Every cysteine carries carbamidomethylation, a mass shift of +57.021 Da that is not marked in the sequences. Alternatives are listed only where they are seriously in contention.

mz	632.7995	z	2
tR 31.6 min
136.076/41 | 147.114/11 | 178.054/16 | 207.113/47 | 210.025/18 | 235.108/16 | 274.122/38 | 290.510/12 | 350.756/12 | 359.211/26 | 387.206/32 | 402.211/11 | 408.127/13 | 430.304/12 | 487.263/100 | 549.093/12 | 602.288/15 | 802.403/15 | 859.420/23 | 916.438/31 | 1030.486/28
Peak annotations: y4 at 487.263, a2 at 207.113, immonium Y at 136.076, y9 at 916.438, y10 at 1030.486, y8 at 859.420, b2 at 235.108, y5 at 602.288, y7 at 802.403
Peptide: AYNGGSLDPNTR, probability 99%
Formula: C52H81N17O20
Precursor mass error: +0.1 ppm
Precursor neutral mass: 1263.584 Da
Peptide ends: one end was not made by the enzyme
Order not shown by the fragments: A1-Y2, S6-L7, P9-R12

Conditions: The peptides come from proteins digested with trypsin. Instrument: Q Exactive (fragmentation by HCD).